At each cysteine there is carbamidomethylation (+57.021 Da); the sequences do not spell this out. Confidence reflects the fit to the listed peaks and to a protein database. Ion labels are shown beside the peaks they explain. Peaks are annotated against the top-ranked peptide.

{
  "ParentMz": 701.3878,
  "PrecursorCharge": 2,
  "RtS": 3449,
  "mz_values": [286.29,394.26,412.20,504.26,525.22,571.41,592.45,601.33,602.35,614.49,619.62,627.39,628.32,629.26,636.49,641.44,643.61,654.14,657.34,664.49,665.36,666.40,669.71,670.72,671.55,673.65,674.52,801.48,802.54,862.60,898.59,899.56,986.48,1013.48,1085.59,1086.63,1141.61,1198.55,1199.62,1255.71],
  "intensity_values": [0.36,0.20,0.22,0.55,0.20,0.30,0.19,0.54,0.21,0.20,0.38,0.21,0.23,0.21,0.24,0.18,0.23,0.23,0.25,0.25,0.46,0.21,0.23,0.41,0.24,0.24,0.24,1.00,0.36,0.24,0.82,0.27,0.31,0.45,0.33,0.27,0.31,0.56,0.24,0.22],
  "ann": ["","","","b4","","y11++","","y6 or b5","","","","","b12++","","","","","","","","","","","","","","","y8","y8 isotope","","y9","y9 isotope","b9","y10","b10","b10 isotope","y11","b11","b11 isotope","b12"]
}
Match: LFKDPSIGQVLGQ (99%)
Modifications: none; Intensity explained: 53%; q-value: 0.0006; Source protein: Lipoprotein (PP_0753, Q88PU5); Location: 182-194; Organism: Pseudomonas putida; Observed mass: 1400.761 Da

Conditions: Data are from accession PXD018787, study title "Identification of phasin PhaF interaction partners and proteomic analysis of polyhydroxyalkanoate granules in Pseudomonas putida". The sample was sourced from Pseudomonas putida KT2440. Experimental condition: strain: KT2440; material: soluble cell lysate, Ni-Sepharose eluate; treatment: His6-PhaF bait pull-down; medium: M63 nitrogen-limited minimal medium with 15 mM sodium octanoate; time: 24 hours; extract: Ni-Sepharose affinity elution. Enzymatic digestion was performed using trypsin. Fragmentation by CID; spectra measured on LTQ Orbitrap Velos. Fragment m/z values are accurate only to about 0.5.